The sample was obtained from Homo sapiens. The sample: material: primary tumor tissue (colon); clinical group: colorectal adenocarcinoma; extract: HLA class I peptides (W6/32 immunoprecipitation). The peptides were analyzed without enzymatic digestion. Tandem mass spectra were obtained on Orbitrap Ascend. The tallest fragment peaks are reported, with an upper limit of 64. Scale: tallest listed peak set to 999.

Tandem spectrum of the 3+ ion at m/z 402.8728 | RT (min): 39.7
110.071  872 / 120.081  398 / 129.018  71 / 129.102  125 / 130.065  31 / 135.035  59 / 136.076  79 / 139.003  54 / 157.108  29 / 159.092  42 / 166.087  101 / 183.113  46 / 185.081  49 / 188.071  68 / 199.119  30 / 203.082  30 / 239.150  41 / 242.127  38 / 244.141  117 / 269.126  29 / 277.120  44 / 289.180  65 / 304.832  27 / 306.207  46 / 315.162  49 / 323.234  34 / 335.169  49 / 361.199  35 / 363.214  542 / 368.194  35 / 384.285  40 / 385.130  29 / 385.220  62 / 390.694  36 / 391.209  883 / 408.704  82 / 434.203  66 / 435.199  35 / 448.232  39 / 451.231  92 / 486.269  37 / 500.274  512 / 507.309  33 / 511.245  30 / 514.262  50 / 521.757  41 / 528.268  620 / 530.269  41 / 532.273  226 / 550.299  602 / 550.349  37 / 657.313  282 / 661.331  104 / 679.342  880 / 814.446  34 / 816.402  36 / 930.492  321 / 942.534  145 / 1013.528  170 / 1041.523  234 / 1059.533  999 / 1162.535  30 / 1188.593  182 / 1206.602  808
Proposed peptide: RSFHEVREF
Probability correct: 0.99
Mods: none
Elemental formula: C54H79N17O15
Precursor error: +2.0 ppm
Intensity explained: 69%
Backbone bonds with an ion: 6 of 8
Species: Homo sapiens
Order taken from the database: R1-S2, R7-E8
Marked peaks: immonium H (110.07), immonium F (120.08), y1 (166.09), b2 (244.14), y2-H2O (277.12), a3 (363.21), int(EVR) (385.22), b3 (391.21), y6(2+) (408.70), y3-NH3 (434.20), b7-NH3(2+) (448.23), y3 (451.23), a4 (500.27), b4-NH3 (511.25), int(EVRE) (514.26), b4 (528.27), y4 (550.30), b5 (657.31), y5-H2O (661.33), y5 (679.34), y6 (816.40), a8 (1013.53), b8 (1041.52), prec (1206.60)